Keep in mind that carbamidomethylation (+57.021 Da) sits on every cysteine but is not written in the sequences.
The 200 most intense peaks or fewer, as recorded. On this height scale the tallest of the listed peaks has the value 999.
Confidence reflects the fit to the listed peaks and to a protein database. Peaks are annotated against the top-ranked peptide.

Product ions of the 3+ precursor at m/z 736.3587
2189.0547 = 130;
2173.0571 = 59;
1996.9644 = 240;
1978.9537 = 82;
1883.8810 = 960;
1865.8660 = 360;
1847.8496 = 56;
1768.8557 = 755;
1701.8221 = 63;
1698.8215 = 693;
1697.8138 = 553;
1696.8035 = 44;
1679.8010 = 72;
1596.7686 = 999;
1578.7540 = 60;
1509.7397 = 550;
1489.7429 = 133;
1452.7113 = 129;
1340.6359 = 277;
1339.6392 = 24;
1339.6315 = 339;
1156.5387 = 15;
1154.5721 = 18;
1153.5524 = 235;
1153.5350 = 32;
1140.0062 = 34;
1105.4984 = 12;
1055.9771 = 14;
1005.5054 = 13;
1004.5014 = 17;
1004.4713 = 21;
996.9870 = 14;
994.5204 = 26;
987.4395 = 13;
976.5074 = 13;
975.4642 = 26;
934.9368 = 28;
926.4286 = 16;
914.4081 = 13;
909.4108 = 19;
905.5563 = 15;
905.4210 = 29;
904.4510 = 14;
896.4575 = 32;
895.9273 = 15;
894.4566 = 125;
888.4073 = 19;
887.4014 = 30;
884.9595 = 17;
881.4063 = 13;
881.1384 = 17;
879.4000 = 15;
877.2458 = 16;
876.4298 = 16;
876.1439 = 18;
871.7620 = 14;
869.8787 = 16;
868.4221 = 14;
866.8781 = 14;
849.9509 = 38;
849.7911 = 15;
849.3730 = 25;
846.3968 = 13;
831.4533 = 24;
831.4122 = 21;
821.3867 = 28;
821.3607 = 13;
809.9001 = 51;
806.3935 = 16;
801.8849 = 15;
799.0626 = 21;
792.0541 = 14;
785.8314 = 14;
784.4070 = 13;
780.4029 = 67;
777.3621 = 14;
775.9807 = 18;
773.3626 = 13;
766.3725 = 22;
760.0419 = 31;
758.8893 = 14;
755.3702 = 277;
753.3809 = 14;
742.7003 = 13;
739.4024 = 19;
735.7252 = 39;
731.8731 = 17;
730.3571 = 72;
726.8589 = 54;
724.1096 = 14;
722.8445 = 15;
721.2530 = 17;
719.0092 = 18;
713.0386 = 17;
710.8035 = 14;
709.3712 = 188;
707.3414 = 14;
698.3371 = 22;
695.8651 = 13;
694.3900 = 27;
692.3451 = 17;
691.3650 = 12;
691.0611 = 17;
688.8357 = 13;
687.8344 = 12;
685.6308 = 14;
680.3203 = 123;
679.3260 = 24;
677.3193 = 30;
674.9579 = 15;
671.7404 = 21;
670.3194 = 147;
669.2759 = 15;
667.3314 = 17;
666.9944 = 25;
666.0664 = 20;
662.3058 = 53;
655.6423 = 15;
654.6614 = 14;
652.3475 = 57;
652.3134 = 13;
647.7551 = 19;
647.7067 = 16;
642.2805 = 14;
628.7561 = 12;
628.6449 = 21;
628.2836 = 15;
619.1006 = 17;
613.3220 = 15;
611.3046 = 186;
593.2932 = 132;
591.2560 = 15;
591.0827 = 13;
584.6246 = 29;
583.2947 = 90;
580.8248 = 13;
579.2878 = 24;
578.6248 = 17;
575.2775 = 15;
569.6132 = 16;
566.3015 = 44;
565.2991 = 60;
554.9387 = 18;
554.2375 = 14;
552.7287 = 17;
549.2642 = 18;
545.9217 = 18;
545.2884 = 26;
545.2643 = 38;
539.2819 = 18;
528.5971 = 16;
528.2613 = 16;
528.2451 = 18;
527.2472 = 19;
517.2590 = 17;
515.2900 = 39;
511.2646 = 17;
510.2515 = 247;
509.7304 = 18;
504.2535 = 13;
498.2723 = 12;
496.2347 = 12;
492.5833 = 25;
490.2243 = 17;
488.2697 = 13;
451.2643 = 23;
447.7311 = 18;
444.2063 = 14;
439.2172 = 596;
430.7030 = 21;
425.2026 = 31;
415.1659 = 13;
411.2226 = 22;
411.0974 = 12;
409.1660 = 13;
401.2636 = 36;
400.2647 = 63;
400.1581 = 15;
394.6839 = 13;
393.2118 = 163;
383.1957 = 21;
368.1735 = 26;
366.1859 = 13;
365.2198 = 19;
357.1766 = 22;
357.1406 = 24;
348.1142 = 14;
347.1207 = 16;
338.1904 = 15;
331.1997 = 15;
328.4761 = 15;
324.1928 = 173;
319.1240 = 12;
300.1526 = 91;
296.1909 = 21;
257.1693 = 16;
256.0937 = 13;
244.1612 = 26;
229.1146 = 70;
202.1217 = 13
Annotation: y2 (244.1612), a3 (296.1909), internal LDA (300.1526), b3 (324.1928), y3 (400.2647), a4 (411.2226), b4 (439.2172), y8²⁺ (447.7311), y4-NH3 (498.2723), b5 (510.2515), y4 (515.2900), b6-H2O (593.2932), b6 (611.3046), y5 (652.3475), y11²⁺ (670.3194), b7-H2O (680.3203), y6-H2O (691.3650), y6-NH3 (692.3451), b7 (698.3371), y6 (709.3712), y12²⁺ (726.8589), precursor-H2O³⁺ (730.3571), b8 (755.3702), y7 (780.4029), y8-H2O (876.4298), y8 (894.4566), y9-NH3 (976.5074), y10 (1153.5524), y11 (1339.6315), y11+i (1340.6359), y12 (1452.7113), y13 (1509.7397), y14-H2O (1578.7540), y14 (1596.7686), y15-H2O (1679.8010), y15 (1697.8138), y15+i (1698.8215), y16 (1768.8557), y17-H2O (1865.8660), y17 (1883.8810), y18-H2O (1978.9537), y18 (1996.9644)
Ranking:
#1 (pyro)-EVLDATSGLWCVNAGHDRPK (75%)
#2 something unlisted (25%)
Observed mass: 2206.054 Da

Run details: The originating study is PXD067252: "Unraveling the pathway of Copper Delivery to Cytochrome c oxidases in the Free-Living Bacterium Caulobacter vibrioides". The material is from Caulobacter vibrioides NA1000. Sample conditions: strain: NA1000; material: whole cells. Enzyme used for proteolysis: trypsin. Acquisition instrument: timsTOF Pro.